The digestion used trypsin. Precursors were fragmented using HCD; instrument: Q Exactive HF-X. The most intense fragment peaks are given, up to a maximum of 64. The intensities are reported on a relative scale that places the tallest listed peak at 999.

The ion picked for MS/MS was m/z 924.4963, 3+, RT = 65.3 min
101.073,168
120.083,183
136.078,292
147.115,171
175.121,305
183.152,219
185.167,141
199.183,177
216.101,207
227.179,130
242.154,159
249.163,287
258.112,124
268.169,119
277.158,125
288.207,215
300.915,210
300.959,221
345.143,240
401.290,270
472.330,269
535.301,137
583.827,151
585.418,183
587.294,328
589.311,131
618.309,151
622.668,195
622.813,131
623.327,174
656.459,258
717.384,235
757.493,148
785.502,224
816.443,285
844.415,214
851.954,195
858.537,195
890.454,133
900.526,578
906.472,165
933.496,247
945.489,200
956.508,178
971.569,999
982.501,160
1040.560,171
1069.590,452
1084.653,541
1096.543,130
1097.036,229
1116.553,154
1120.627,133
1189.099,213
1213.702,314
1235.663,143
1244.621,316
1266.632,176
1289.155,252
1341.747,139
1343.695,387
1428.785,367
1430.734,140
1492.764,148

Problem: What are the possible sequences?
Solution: VRDFAQVEGNGAVSQEIADEALALLR, almost certain, 99%

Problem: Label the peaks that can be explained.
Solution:
- y1, 175.121
- y2, 288.207
- y3, 401.290
- y4, 472.330
- y5, 585.418
- y6, 656.459
- y7, 785.502
- y8, 900.526
- y9, 971.569
- y10, 1084.653
- y11, 1213.702
- y12, 1341.747
- y13, 1428.785
- b5, 589.311
- b6, 717.384
- b7, 816.443
- b8, 945.489
- b10, 1116.553
- b11^2+, 587.294
- b12, 1244.621
- b12^2+, 622.813
- b13, 1343.695
- b14, 1430.734
- b16^2+, 844.415
- internal LL-CO, 199.183
- internal SQ, 216.101
- internal LL, 227.179
- internal QE, 258.112
- internal SQE, 345.143
- Imm-Q, 101.073
- Imm-F, 120.083